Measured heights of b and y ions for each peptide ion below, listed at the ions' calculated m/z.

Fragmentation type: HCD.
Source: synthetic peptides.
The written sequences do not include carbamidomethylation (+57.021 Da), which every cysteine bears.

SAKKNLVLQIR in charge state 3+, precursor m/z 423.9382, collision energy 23
```
159.076,"13.00" <b2>
175.119,"2.00" <y1>
265.176,"9.00" <y4 2+>
288.203,"6.00" <y2>
314.711,"3.00" <y5 2+>
321.700,"9.00" <b6 2+>
371.235,"50.00" <b7 2+>
415.266,"2.00" <b4>
416.262,"36.01" <y3>
427.777,"11.00" <b8 2+>
428.274,"5.00" <y7 2+>
491.806,"2.00" <b9 2+>
492.322,"4.00" <y8 2+>
529.346,"100.00" <y4>
548.348,"2.00" <b10 2+>
556.369,"16.00" <y9 2+>
591.888,"2.00" <y10 2+>
628.414,"12.00" <y5>
642.393,"6.00" <b6>
741.462,"4.00" <b7>
```

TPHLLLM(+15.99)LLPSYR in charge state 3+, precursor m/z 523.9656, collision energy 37
```
175.119,"8.00" <y1>
261.637,"7.00" <y4 2+>
336.167,"2.00" <b3>
338.182,"2.00" <y2>
411.731,"4.00" <b7 2+>
425.214,"7.00" <y3>
449.251,"4.00" <b4>
522.267,"100.00" <y4>
562.335,"7.00" <b5>
635.351,"8.00" <y5>
675.419,"15.00" <b6>
748.435,"7.00" <y6>
822.454,"15.00" <b7>
935.538,"5.00" <b8>
```

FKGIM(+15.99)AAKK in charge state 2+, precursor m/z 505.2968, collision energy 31
```
147.113,"30.00" <y1>
275.208,"8.00" <y2>
276.171,"27.00" <b2>
346.245,"3.00" <y3>
367.715,"3.00" <y7 2+>
417.282,"3.00" <y4>
431.763,"35.01" <y8 2+>
564.317,"9.00" <y5>
734.423,"100.00" <y7>
862.518,"4.00" <y8>
863.481,"9.00" <b8>
```

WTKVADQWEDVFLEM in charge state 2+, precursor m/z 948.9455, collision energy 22
```
150.058,"5.00" <y1>
279.101,"52.00" <y2>
288.134,"8.00" <b2>
392.185,"39.99" <y3>
416.229,"11.00" <b3>
515.298,"11.00" <b4>
539.253,"43.99" <y4>
586.335,"15.00" <b5>
630.288,"21.00" <b10 2+>
638.322,"7.00" <y5>
679.822,"30.00" <b11 2+>
701.362,"18.01" <b6>
753.349,"56.01" <y6>
809.899,"60.01" <b13 2+>
829.420,"23.00" <b7>
874.420,"100.00" <b14 2+>
882.391,"5.00" <y7>
1015.500,"13.00" <b8>
1068.471,"12.00" <y8>
1144.542,"15.00" <b9>
1196.529,"4.00" <y9>
1259.569,"15.00" <b10>
1311.556,"2.00" <y10>
1358.638,"52.00" <b11>
1505.706,"38.99" <b12>
1609.757,"3.00" <y13>
1618.790,"30.00" <b13>
1747.833,"2.00" <b14>
```